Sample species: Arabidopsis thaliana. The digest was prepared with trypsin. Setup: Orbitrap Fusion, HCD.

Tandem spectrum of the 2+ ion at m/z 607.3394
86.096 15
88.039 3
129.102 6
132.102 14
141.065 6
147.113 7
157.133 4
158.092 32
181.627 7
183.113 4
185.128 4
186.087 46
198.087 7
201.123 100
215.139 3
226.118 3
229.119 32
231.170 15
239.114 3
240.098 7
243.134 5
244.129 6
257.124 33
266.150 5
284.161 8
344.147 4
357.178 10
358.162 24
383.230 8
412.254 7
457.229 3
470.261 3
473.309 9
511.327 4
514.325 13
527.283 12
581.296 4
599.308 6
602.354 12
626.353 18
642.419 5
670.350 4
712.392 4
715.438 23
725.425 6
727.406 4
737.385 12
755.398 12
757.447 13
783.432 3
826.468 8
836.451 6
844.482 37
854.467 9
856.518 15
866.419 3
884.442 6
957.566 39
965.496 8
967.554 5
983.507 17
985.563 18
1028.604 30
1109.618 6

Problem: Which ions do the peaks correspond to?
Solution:
  147.113 y1
  473.309 y4
  602.354 y5
  715.438 y6
  844.482 y7
  957.566 y8
  1028.604 y9
  186.087 b2
  257.124 b3
  129.102 y1-H2O
  826.468 y7-H2O
  239.114 b3-H2O
  240.098 b3-NH3
  158.092 a2
  357.178 internal LEN
  470.261 internal LENI
  86.096 imm L/I

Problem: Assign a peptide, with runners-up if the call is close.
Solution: NAALELENIVK
Estimated probability: 0.99

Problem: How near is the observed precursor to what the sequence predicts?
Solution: The calculated m/z is 607.3430, so the error is -5.9 ppm.

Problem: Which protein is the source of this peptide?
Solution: Protein VAC14 homolog (VAC14, Q9ZU97), residues 26 to 36; number of other genes with the same peptide: 3.

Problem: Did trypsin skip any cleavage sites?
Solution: The peptide contains none.

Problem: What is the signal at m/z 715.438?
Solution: m/z 715.438: y6, the last 6 residues (LENIVK), charge 1+.